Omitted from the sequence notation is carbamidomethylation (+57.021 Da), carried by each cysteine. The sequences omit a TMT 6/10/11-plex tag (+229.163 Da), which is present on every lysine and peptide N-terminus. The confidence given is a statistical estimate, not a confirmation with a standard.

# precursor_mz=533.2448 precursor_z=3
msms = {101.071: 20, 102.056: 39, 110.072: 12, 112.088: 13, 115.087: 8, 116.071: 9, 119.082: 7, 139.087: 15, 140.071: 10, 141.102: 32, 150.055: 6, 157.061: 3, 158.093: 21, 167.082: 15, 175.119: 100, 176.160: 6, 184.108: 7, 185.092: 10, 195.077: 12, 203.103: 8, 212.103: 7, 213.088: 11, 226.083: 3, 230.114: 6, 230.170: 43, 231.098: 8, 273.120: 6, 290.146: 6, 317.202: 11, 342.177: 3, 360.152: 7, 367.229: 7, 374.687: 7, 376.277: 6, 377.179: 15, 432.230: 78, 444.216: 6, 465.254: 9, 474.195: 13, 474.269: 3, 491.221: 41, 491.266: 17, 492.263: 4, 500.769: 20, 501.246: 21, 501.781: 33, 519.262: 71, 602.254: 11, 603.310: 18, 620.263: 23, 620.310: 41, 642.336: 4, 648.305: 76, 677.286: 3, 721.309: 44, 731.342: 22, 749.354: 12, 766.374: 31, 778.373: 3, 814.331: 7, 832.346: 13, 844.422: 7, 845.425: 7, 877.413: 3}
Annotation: 175.119 is y1 +R, 290.146 is y2 +D, 377.179 is y3 +S, 491.221 is y4 +N, 620.263 is y5 +E, 721.309 is y6 +T, 317.202 is b1 +S, 432.230 is b2 +D, 519.262 is b3 +S, 648.305 is b4 +E, 749.354 is b5 +T, 877.413 is b6 +Q, 158.093 is y1-NH3, 273.120 is y2-NH3, 360.152 is y3-NH3, 474.195 is y4-NH3, 602.254 is y5-H2O, 832.346 is y7-NH3, 501.246 is b3-H2O, 731.342 is b5-H2O, 491.266 is a3, 620.310 is a4, 203.103 is internal ET-CO, 212.103 is internal TQ-H2O, 213.088 is internal ET-H2O, 230.114 is internal TQ, 231.098 is internal ET, 101.071 is imm. Q, 102.056 is imm. E, 112.088 is imm. R-NH3, 230.170 is cleaved tag
Sequence: SDSETQTENSDR
Conf.: 99%
Modified residues: only the fixed ones
Elemental formula: C58[13C]4H101N18[15N]O30
Calculated monoisotopic mass: 1596.7066 Da
Mass error: +3.7 ppm
Protein's organism: Mus musculus
Neutral mass: 1596.713 Da
Residues whose order the peaks leave open: none

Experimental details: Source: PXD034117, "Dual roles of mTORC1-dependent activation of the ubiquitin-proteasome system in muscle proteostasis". Organism of origin: Mus musculus. The protease here was trypsin. The mass spectrometer was Q Exactive HF.